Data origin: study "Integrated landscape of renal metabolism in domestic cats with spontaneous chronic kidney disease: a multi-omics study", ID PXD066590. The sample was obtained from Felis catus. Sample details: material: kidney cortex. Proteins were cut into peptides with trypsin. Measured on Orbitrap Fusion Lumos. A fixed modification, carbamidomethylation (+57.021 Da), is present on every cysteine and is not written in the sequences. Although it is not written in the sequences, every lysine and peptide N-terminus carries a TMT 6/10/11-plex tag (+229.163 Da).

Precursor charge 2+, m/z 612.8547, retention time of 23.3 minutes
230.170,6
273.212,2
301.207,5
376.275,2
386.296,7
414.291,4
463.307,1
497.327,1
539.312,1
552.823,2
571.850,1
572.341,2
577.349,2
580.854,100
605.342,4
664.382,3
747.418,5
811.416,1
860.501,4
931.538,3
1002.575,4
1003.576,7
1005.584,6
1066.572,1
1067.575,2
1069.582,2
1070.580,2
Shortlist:
- AIM(ox)SNSK, 90%
Mods: oxidation on M3; Elemental formula: C46[13C]8H95N11[15N]2O16S; Monoisotopic mass: 1223.6950 Da; Matched intensity: 80%; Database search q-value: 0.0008; Protein match: Globin A1 (GLNA1, M3WVZ4); Position in protein: 54-60; Neutral mass: 1223.695 Da; Peptide ends: one end was not made by the enzyme; Residues whose order the peaks leave open: none
Peak annotations:
230.170,6 <intact tag>
273.212,2 <a1>
301.207,5 <b1>
376.275,2 <y1>
386.296,7 <a2>
414.291,4 <b2>
463.307,1 <y2>
497.327,1 <b3-CH4SO>
539.312,1 <?>
552.823,2 <?>
571.850,1 <?>
572.341,2 <?>
577.349,2 <y3>
580.854,100 <parent-CH4SO^2+>
605.342,4 <?>
664.382,3 <y4>
747.418,5 <y5-CH4SO>
811.416,1 <y5>
860.501,4 <y6-CH4SO>
931.538,3 <?>
1002.575,4 <?>
1003.576,7 <?>
1005.584,6 <?>
1066.572,1 <?>
1067.575,2 <?>
1069.582,2 <?>
1070.580,2 <?>